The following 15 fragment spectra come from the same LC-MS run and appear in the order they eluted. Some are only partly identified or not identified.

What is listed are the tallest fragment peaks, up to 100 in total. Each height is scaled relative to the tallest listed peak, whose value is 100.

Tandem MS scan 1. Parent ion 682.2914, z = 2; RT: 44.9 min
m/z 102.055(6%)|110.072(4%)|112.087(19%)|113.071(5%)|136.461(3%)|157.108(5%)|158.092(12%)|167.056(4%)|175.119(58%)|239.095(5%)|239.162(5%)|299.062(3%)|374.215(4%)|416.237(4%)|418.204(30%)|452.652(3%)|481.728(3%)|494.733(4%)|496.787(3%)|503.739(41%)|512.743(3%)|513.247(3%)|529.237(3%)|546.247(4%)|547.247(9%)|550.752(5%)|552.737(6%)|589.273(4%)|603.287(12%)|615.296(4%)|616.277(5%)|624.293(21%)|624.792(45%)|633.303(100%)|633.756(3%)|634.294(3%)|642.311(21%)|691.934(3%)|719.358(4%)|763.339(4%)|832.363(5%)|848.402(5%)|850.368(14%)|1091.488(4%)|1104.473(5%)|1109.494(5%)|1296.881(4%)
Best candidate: (itraq4)-DRSFS(ph)EGGER
Confidence: probable
Bond coverage: 4 of 9
Precursor neutral mass: 1362.568 Da
Order taken from the database: D1-R2, S3-S5, G7-E9
Peaks accounted for:
633.303	parent-H3PO4++
175.119	y1
503.739	y9-H3PO4++
418.204	y4
112.087	imm R-NH3
850.368	y8-H3PO4
158.092	y1-NH3
547.247	y5
102.055	imm E
157.108	y1-H2O
848.402	b6-H3PO4
416.237	b2
546.247	b9-H3PO4++
719.358	b5-H3PO4
1091.488	b9-H3PO4
763.339	y7-H3PO4
529.237	y5-H2O
481.728	b8-H3PO4++

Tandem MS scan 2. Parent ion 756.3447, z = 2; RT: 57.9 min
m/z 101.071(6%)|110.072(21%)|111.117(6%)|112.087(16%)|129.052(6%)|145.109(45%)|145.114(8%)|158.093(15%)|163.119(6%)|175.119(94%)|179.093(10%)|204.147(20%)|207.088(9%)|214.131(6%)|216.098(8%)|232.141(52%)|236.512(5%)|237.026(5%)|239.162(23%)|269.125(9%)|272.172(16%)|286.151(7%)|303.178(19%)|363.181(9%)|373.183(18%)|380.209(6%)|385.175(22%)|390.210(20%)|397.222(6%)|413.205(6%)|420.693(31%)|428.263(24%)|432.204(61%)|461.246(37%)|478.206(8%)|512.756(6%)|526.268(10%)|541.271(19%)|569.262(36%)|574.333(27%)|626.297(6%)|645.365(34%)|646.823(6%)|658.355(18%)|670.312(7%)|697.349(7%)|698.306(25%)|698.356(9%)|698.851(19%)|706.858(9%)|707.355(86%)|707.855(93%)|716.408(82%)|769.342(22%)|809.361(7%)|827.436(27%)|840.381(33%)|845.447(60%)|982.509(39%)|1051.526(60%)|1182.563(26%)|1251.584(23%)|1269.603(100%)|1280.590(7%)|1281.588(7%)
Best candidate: (itraq4)-SASS(ph)AGRK(itraq4)S(ph)GR
Confidence: outside chance
Precursor neutral mass: 1510.675 Da
Peaks accounted for:
175.119	y1
232.141	b1
145.109	cleaved tag
827.436	y5
390.210	b3
204.147	a1
303.178	b2
112.087	imm R-NH3
158.093	y1-NH3
214.131	y2-H2O

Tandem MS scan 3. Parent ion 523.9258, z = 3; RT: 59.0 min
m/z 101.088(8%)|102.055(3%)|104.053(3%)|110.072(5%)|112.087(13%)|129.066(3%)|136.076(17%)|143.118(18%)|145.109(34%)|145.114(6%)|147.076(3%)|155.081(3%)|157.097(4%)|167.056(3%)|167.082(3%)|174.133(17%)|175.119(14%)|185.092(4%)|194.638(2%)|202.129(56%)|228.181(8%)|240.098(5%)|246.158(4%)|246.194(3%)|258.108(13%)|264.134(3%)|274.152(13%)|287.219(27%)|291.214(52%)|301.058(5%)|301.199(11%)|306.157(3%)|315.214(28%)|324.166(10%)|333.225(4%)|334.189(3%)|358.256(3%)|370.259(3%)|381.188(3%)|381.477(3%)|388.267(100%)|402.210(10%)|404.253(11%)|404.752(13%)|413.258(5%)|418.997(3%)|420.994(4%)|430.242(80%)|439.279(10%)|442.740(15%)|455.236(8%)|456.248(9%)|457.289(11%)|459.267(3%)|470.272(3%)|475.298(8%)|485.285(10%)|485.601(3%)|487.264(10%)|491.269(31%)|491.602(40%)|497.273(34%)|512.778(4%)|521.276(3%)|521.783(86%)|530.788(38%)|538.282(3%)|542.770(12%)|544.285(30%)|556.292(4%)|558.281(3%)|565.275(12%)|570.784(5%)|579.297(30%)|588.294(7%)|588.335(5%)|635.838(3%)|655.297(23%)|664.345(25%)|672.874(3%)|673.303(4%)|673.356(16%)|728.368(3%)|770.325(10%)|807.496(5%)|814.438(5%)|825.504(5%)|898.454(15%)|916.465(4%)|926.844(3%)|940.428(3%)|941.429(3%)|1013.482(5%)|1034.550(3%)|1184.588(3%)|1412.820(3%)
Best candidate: (itraq4)-EGVGAADRSRT(ph)AR
Confidence: outside chance
Next best: (itraq4)-EGVGAADRS(ph)RTAR, outside chance
The peaks do not settle the modification site.
Precursor neutral mass: 1568.756 Da
Peaks accounted for (best match):
521.783	y10-H3PO4++
430.242	b3
491.602	parent-H3PO4+++ M+1
145.109	cleaved tag
491.269	parent-H3PO4+++
175.119	y1
112.087	imm R-NH3
274.152	b1
487.264	b4
246.158	y2
941.429	y7
102.055	imm E
459.267	a4

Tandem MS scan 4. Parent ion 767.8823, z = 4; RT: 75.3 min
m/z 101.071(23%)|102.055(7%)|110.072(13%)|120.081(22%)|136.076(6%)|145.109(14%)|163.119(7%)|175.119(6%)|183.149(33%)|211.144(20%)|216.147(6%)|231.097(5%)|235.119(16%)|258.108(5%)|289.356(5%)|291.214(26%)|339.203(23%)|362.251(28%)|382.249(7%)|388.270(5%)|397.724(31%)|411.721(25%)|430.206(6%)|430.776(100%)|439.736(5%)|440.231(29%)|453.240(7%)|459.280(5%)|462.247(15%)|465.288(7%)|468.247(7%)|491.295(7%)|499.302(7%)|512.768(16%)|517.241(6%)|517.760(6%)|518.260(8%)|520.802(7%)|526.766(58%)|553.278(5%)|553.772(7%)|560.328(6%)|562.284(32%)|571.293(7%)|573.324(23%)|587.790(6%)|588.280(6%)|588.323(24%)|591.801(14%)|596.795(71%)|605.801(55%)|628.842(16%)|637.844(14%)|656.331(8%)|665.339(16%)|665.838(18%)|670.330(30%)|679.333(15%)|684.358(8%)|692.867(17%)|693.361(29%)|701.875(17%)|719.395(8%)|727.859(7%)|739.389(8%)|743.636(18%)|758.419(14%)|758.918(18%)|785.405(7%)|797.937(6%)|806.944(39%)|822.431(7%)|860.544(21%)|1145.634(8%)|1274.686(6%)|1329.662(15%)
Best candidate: unidentified
Precursor neutral mass: 3067.500 Da

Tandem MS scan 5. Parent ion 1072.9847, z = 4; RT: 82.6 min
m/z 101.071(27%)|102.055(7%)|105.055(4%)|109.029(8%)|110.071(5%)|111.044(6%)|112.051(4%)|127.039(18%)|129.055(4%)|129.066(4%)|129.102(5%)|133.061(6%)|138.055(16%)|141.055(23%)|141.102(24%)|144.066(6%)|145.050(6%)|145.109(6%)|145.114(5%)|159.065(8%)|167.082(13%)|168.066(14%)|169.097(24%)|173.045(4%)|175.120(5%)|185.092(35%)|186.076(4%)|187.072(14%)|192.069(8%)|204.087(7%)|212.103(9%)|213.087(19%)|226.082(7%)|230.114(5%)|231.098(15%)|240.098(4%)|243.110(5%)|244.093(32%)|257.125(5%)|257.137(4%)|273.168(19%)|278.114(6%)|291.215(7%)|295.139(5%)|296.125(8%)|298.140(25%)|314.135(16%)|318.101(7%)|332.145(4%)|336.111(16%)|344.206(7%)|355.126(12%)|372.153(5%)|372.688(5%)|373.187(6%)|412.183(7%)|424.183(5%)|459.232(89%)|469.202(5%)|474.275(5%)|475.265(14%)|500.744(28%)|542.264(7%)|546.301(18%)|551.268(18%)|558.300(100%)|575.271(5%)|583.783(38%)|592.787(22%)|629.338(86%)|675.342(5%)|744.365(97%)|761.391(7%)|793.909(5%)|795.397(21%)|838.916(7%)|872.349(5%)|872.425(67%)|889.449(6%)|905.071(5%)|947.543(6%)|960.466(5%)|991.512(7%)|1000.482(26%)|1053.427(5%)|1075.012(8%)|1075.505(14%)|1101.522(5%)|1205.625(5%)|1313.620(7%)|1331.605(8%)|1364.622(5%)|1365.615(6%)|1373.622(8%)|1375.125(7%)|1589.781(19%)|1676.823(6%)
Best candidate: no peptide assigned
Precursor neutral mass: 4287.910 Da

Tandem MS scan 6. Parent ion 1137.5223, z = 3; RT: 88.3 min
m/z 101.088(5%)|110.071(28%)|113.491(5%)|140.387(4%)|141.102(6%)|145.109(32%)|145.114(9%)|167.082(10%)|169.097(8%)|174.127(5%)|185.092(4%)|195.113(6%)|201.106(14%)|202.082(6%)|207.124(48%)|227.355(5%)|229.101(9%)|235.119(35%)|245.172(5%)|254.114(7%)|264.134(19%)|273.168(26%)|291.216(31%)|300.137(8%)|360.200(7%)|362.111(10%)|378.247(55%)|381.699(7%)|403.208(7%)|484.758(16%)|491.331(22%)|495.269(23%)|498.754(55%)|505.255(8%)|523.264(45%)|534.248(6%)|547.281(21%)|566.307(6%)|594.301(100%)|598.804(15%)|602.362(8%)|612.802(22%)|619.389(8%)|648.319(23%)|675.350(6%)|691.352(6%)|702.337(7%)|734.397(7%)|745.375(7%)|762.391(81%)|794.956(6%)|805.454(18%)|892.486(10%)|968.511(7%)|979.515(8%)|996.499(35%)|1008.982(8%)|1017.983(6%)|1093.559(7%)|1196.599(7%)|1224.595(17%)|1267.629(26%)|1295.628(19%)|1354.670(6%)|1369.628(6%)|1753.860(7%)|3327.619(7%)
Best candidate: unidentified
Precursor neutral mass: 3409.545 Da

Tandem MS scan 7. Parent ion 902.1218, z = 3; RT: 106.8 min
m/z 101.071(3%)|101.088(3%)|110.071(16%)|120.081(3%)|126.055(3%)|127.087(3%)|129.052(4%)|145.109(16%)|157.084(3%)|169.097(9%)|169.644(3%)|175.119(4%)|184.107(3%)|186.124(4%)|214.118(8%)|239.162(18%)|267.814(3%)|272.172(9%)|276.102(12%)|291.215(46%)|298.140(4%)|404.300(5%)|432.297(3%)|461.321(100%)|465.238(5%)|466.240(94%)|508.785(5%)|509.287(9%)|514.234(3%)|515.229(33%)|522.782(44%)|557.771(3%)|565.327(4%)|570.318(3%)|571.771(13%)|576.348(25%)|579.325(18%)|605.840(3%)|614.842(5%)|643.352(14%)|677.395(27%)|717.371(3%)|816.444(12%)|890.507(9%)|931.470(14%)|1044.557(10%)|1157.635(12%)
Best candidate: not identified
Precursor neutral mass: 2703.344 Da

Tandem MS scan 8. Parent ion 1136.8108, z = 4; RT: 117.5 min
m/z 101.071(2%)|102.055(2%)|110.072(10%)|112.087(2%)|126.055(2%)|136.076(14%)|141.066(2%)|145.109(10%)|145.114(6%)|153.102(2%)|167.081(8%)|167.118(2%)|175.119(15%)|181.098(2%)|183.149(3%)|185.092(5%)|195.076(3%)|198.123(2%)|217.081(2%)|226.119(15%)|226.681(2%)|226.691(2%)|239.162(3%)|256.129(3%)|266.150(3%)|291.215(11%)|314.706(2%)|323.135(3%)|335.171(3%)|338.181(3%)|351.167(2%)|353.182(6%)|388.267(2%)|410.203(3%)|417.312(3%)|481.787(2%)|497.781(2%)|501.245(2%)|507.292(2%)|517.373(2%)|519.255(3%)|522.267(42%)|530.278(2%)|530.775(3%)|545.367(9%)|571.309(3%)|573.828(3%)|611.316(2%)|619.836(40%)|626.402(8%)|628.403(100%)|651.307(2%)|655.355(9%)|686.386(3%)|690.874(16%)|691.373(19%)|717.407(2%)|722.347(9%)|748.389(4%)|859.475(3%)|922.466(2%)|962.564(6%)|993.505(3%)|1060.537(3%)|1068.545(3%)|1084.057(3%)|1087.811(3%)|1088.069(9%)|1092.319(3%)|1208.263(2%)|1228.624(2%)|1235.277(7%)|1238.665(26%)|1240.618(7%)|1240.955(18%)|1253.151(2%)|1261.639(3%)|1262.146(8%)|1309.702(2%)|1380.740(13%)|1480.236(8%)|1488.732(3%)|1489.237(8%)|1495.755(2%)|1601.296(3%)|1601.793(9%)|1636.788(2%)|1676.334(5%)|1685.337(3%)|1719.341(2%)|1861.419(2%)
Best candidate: unidentified
Precursor neutral mass: 4543.214 Da

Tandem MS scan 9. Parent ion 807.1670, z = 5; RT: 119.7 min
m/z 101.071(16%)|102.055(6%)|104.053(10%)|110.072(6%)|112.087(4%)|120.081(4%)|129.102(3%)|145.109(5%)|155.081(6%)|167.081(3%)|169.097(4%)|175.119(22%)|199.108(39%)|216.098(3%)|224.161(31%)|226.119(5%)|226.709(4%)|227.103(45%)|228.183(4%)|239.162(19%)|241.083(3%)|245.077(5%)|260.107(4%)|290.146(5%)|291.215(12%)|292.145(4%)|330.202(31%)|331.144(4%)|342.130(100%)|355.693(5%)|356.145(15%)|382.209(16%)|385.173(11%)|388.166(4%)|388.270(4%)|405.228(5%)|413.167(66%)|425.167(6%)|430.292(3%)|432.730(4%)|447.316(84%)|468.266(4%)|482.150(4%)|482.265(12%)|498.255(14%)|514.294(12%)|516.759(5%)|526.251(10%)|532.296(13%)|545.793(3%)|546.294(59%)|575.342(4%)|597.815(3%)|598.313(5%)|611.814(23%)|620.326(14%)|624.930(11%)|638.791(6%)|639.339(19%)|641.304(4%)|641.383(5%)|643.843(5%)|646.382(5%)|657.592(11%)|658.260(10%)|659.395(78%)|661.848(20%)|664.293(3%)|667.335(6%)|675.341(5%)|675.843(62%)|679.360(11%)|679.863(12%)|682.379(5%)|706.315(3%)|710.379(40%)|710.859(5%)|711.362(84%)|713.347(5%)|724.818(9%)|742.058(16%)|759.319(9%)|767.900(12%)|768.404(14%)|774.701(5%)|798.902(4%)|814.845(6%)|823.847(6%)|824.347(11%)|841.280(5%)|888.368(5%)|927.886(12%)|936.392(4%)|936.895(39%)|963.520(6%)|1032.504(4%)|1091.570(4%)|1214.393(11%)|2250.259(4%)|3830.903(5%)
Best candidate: no confident match
Precursor neutral mass: 4030.799 Da

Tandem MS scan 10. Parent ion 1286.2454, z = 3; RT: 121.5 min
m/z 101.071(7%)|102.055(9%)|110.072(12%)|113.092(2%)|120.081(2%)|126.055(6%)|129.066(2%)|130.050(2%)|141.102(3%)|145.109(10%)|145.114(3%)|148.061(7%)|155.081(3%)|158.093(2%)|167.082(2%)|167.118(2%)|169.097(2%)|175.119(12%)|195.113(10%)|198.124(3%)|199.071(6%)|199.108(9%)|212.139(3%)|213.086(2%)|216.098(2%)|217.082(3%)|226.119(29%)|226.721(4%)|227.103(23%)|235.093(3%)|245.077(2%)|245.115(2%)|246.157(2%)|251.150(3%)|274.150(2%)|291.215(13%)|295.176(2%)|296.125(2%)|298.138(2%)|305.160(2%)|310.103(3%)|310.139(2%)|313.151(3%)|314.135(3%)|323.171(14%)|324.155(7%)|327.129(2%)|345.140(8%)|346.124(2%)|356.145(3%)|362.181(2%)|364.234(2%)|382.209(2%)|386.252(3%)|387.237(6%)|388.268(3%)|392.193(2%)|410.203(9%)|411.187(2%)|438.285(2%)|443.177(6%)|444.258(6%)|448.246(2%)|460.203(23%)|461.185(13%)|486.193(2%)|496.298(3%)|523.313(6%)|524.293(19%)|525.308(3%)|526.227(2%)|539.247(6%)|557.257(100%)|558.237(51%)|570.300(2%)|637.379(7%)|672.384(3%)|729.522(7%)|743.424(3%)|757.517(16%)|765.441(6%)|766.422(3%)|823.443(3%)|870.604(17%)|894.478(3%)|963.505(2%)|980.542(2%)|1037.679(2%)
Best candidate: none found
Precursor neutral mass: 3855.714 Da

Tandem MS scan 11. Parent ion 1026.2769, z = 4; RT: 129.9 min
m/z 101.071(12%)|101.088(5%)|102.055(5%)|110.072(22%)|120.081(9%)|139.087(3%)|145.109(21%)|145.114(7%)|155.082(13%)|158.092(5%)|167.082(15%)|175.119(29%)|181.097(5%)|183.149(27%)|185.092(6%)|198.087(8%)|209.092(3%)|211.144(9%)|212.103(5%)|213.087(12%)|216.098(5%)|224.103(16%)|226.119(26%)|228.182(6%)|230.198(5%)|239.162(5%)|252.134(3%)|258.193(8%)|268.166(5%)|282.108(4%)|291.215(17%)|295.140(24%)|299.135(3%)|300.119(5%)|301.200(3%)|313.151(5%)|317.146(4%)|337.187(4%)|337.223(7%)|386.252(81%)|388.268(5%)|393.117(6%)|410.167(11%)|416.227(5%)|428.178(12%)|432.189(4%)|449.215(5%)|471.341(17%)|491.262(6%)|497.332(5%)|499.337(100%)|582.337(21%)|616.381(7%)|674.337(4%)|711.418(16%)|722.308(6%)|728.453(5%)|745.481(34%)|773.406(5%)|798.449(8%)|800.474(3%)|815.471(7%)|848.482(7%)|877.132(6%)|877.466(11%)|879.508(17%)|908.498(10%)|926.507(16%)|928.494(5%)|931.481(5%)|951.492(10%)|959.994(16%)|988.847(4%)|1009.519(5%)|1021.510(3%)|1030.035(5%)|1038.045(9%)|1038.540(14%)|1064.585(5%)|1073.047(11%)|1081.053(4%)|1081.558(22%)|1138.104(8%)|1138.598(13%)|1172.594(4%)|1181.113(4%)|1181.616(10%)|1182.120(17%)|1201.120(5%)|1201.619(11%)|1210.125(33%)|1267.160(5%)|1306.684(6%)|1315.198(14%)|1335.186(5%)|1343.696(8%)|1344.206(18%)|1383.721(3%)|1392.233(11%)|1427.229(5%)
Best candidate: unassigned
Precursor neutral mass: 4101.078 Da

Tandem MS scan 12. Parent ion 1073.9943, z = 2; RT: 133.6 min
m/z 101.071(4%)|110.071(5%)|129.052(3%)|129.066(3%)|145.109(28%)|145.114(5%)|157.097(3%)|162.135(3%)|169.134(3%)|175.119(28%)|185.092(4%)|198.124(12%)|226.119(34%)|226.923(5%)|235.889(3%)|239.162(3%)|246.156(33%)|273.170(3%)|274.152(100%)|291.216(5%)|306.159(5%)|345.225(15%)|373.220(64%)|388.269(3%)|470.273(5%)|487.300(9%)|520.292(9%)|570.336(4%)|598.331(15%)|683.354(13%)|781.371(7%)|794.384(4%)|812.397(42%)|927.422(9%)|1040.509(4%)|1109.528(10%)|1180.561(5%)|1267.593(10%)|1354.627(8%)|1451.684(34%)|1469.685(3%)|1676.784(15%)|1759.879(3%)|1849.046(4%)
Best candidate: no reliable match
Precursor neutral mass: 2145.974 Da

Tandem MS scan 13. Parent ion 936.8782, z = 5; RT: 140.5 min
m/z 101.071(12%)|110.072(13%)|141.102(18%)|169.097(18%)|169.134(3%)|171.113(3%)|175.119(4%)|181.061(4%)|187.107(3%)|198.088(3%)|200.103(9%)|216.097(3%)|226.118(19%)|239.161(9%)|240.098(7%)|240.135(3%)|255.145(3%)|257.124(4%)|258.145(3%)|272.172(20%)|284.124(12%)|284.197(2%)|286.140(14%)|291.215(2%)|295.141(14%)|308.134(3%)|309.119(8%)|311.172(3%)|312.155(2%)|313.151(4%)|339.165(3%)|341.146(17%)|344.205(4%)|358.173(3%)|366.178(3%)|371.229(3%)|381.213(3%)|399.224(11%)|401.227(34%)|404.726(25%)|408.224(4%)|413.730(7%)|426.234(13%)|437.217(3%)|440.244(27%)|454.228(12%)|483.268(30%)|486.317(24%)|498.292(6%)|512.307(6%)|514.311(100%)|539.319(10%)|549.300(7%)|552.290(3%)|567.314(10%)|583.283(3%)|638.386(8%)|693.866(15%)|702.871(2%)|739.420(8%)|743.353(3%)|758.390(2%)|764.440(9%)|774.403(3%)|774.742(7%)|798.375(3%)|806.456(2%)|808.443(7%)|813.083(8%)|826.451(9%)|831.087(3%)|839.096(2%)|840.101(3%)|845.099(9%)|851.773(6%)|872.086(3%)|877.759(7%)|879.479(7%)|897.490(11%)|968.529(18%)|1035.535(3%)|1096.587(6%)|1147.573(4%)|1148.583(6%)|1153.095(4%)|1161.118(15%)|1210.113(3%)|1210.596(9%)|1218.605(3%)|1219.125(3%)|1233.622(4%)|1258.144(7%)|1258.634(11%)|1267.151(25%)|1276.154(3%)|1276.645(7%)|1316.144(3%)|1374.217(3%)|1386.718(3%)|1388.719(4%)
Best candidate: unassigned
Precursor neutral mass: 4679.355 Da

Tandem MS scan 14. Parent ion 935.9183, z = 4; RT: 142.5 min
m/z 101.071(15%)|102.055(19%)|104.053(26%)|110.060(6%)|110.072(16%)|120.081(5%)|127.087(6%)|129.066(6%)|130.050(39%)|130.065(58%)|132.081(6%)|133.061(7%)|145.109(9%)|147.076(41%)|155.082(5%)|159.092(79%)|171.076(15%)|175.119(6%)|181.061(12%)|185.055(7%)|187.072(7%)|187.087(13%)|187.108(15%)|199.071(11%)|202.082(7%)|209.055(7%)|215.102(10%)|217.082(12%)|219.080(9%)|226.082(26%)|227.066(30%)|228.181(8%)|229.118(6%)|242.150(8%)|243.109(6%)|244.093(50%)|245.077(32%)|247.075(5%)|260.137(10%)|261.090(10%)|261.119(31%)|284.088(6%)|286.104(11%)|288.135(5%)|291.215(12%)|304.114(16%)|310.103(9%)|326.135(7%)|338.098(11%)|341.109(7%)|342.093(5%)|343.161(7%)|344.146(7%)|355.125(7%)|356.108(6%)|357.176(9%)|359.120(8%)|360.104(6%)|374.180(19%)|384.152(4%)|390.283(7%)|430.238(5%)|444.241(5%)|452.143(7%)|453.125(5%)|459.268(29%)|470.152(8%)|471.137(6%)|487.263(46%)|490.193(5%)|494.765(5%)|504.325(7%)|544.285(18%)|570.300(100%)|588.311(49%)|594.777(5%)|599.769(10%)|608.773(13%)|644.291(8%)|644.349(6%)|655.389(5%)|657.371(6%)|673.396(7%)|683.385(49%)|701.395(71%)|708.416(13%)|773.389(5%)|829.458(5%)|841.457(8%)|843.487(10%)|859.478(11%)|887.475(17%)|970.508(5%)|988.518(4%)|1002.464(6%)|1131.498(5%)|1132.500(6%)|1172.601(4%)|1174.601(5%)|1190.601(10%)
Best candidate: no reliable match
Precursor neutral mass: 3739.644 Da

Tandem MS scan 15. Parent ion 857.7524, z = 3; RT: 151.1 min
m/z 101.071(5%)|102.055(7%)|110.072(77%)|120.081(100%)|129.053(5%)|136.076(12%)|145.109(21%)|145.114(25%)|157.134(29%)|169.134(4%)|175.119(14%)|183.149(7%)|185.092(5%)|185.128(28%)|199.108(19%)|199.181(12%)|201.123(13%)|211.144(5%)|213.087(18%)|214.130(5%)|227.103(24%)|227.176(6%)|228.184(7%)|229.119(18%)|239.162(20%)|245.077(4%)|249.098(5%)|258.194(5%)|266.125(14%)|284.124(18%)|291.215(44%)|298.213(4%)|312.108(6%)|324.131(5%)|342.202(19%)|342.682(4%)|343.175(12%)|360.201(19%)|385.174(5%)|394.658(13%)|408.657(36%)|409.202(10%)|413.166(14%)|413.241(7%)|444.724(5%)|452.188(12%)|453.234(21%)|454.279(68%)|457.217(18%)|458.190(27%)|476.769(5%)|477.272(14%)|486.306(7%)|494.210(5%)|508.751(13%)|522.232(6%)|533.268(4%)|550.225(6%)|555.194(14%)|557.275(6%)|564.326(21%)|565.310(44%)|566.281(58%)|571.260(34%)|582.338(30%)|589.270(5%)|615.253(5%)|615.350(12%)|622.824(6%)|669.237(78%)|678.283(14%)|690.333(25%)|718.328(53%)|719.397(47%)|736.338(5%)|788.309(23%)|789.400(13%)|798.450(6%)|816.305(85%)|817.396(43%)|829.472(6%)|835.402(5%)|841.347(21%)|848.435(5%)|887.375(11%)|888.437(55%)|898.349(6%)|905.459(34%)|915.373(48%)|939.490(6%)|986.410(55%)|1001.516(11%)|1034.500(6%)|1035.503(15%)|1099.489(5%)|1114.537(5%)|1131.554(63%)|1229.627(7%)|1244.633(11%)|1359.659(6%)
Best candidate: (itraq4)-M(ox)PPPFSARSLGAPGPSFSS(ph)RER
Confidence: outside chance
Next best: (itraq4)-M(ox)PPPFSARSLGAPGPSFS(ph)SRER, outside chance; (itraq4)-M(ox)PPPFSARSLGAPGPS(ph)FSSRER, outside chance; (itraq4)-S(ph)QNNFVAILDLPEGEHQYK(itraq4) picked at isotope +1, outside chance
Precursor neutral mass: 2570.235 Da
Peaks accounted for (best match):
120.081	imm F
1131.554	b9
566.281	b9++
888.437	b7
817.396	b6
145.109	cleaved tag
175.119	y1
789.400	a6
1244.633	b10
102.055	imm E
557.275	b9-H2O++
1034.500	y19-H2O++
622.824	b10++
1114.537	b9-NH3

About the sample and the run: Sample: Mus musculus. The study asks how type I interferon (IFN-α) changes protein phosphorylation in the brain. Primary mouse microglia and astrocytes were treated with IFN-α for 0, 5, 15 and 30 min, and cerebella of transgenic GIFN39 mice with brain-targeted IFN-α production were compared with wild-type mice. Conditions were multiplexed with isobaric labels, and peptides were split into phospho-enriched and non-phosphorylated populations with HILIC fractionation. Conditions of this sample: material: primary astrocytes; extract: singly phosphorylated peptides; fraction: 2. Digested with trypsin. MS/MS acquired on Q Exactive.